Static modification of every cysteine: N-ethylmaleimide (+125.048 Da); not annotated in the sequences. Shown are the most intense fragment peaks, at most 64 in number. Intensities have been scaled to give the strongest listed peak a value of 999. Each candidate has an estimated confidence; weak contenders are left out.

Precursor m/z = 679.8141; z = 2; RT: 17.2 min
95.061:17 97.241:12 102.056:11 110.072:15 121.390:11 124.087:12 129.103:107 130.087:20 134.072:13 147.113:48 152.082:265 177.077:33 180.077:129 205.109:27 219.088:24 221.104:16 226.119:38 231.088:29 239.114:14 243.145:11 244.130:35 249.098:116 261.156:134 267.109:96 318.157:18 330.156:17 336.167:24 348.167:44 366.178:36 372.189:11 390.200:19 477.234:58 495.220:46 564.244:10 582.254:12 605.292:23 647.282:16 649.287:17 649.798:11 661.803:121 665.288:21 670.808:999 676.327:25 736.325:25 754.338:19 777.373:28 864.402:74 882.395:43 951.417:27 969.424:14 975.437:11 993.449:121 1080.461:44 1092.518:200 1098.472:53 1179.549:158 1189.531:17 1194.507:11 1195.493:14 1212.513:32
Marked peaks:
- 102.056: imm(E)
- 110.072: imm(H)
- 129.103: y1-H2O
- 130.087: y1-NH3
- 147.113: y1
- 152.082: a1
- 180.077: b1
- 239.114: a2
- 243.145: y2-H2O
- 244.130: y2-NH3
- 249.098: b2-H2O
- 261.156: y2
- 267.109: b2
- 330.156: y6-NH3++
- 348.167: b3-H2O
- 366.178: b3
- 372.189: y3-H2O
- 390.200: y3
- 477.234: y4
- 495.220: b4
- 564.244: b5-H2O
- 582.254: b5
- 605.292: y5
- 665.288: b6-H2O
- 670.808: precursor-H2O++
- 676.327: y6
- 736.325: b7-H2O
- 754.338: b7
- 777.373: y7
- 864.402: y8
- 882.395: b8
- 951.417: b9-H2O
- 969.424: b9
- 975.437: y9-H2O
- 993.449: y9
- 1080.461: b10-H2O
- 1092.518: y10
- 1098.472: b10
- 1179.549: y11
- 1194.507: b11-H2O
- 1195.493: b11-NH3
- 1212.513: b11
Candidate sequences: {"[+42.0106]-HSVESTAQSENK": "85%"}
Formula: C54H87N17O24
Theoretical neutral mass: 1357.6110 Da
Precursor mass error: +2.0 ppm
Bonds covered: 11 of 11
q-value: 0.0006
Source protein: V-type proton ATPase catalytic subunit A isoform 2 (Vha68-2, Q27331)
Location: 550-561
Measured neutral mass: 1357.614 Da
Residues the ladder does not order: none

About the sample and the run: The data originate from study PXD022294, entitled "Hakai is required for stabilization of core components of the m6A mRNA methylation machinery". Sample organism: Drosophila melanogaster. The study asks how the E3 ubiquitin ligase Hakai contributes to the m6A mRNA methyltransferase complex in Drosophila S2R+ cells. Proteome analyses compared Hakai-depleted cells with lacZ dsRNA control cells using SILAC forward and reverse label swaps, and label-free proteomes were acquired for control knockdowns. Sample conditions: strain: S2R+; material: cells; silac mix: Hakai knockdown (heavy) vs lacZ control knockdown (light), forward. Digestion was done with trypsin. Peptides were fragmented with HCD and the spectra were recorded on Q Exactive Plus.